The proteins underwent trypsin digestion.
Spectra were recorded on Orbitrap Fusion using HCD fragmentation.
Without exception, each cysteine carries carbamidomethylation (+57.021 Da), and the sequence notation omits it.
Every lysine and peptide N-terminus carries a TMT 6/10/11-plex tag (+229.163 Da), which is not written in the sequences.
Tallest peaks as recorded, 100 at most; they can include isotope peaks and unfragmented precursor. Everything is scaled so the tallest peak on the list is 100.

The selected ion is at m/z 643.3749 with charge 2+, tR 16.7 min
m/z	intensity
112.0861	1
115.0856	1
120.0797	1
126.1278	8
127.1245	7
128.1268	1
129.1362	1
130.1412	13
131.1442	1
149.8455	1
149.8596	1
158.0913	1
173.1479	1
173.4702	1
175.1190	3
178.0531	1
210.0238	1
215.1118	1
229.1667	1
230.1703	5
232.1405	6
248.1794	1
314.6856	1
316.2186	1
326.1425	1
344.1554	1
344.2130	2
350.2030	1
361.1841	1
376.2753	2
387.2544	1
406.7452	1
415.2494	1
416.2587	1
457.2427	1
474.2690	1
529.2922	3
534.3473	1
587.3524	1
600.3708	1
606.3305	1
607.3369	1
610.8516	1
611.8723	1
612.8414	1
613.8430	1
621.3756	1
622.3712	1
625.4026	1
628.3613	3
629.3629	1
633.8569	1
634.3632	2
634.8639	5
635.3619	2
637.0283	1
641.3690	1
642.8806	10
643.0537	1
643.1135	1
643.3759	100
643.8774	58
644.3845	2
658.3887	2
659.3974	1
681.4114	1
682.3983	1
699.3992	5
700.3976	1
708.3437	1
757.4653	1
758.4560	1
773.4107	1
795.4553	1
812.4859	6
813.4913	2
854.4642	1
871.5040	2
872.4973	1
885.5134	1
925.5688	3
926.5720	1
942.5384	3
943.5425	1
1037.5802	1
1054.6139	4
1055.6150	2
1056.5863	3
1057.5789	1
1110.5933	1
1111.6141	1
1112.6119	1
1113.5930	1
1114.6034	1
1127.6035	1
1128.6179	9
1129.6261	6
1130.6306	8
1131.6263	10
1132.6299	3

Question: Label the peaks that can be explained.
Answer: {"175.1190": "y1", "232.1405": "y2", "361.1841": "y3", "474.2690": "y4", "587.3524": "y5", "658.3887": "y6", "757.4653": "y7", "871.5040": "y8", "942.5384": "y9", "344.2130": "b1", "415.2494": "b2", "529.2922": "b3", "628.3613": "b4", "699.3992": "b5", "812.4859": "b6", "925.5688": "b7", "1054.6139": "b8", "158.0913": "y1-NH3", "215.1118": "y2-NH3", "344.1554": "y3-NH3", "457.2427": "y4-NH3", "641.3690": "y6-NH3", "854.4642": "y8-NH3", "795.4553": "b6-NH3", "1037.5802": "b8-NH3", "316.2186": "a1", "387.2544": "a2", "600.3708": "a4", "634.3632": "precursor-H2O 2+", "634.8639": "precursor-NH3 2+", "643.3759": "precursor 2+", "112.0861": "immonium R-NH3", "230.1703": "whole tag", "126.1278": "reporter", "127.1245": "reporter", "128.1268": "reporter", "129.1362": "reporter", "130.1412": "reporter", "131.1442": "reporter", "629.3629": "b4 M+1", "635.3619": "precursor-NH3 2+ M+1", "643.8774": "precursor 2+ M+1", "644.3845": "precursor 2+ M+2", "659.3974": "y6 M+1", "700.3976": "b5 M+1", "813.4913": "b6 M+1", "926.5720": "b7 M+1", "943.5425": "y9 M+1", "1055.6150": "b8 M+1"}

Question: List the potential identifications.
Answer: NANVALIEGR (99%)